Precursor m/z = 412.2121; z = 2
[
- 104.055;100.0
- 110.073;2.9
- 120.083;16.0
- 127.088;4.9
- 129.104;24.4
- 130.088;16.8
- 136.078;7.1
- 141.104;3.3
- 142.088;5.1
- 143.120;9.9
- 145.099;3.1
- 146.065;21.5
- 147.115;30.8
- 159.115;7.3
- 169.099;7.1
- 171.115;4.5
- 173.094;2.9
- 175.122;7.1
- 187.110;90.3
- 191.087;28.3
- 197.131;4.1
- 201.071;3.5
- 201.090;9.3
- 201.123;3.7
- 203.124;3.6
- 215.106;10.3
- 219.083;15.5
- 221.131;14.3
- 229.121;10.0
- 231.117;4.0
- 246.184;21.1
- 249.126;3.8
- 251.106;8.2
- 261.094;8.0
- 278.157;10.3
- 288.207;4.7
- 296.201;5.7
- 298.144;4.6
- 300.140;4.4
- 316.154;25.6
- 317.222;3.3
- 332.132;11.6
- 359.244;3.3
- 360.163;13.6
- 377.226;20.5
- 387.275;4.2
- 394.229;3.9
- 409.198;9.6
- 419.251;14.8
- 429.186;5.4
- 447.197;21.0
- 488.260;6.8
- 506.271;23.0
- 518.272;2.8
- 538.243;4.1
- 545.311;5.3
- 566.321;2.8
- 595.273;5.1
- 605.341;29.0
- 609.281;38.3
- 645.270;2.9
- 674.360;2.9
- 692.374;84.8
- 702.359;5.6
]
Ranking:
1. MSVEMVK (prob. 99%)
Formula: C34H62N8O11S2 | Calculated mass: 822.3979 Da | Precursor mass error: +14.2 ppm | Explained intensity: 68% | Bond coverage: 6 of 6 | Source protein: HPr kinase/phosphorylase (hprK, A0AB35FYP4) | Species: Leuconostoc gelidum | Measured neutral mass: 822.410 Da | Order not fixed by the main ion series: none
Fragment ions: 104.055 -> immonium M | 129.104 -> y1-H2O | 130.088 -> y1-NH3 | 147.115 -> y1 | 159.115 -> int SV-CO | 169.099 -> int SV-H2O | 187.110 -> int SV | 191.087 -> a2 | 201.071 -> b2-H2O | 219.083 -> b2 | 229.121 -> int VE | 246.184 -> y2 | 261.094 -> int EM | 298.144 -> int SVE-H2O | 300.140 -> b3-H2O | 316.154 -> int SVE | 360.163 -> int VEM | 377.226 -> y3 | 429.186 -> b4-H2O | 447.197 -> b4 | 488.260 -> y4-H2O | 506.271 -> y4 | 605.341 -> y5 | 674.360 -> y6-H2O | 692.374 -> y6

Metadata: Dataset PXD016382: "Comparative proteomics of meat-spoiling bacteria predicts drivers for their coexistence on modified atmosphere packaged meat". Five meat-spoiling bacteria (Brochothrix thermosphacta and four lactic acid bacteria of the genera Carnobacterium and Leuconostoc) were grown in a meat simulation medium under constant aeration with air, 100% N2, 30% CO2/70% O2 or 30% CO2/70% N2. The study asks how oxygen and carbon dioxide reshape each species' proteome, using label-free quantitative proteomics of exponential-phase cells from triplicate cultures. Sample conditions: material: bacterial cells; medium: meat simulation medium; time: exponential growth phase. Digested with trypsin. The peptide ions were fragmented by HCD; the mass spectrometer was Q Exactive HF-X.